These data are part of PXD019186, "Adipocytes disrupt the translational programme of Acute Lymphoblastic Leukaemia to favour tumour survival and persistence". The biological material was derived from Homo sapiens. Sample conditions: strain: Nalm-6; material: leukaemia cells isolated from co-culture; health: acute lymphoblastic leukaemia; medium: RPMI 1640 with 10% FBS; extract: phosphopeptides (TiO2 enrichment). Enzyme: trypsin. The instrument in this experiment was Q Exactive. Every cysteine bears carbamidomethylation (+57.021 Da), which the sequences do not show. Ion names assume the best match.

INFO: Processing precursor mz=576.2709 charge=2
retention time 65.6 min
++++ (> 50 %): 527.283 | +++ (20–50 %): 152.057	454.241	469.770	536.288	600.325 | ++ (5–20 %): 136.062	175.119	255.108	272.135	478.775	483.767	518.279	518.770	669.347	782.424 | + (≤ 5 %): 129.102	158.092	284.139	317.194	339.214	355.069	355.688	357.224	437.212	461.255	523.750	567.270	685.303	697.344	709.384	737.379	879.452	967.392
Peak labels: {"175.119": "y1 +R", "317.194": "y3 +AA", "600.325": "y5 +PW", "272.135": "b2 +DR", "158.092": "y1-NH3", "669.347": "y6-H3PO4", "782.424": "y7-H3PO4", "469.770": "y8-H3PO4++", "255.108": "b2-NH3", "454.241": "b4-H3PO4", "737.379": "b6-H3PO4", "879.452": "b8-H3PO4", "357.224": "a3", "527.283": "parent-H3PO4++", "567.270": "parent-H2O++", "284.139": "int PW"}
Best match: DRLS(+79.97)PWAAR
Confidence: high, 99%
Modifications: phosphorylation on S4
Elemental formula: C47H75N16O16P
Theoretical neutral mass: 1150.5285 Da
Precursor mass error: -1.1 ppm
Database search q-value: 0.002
Taxon: Homo sapiens
Neutral mass: 1150.527 Da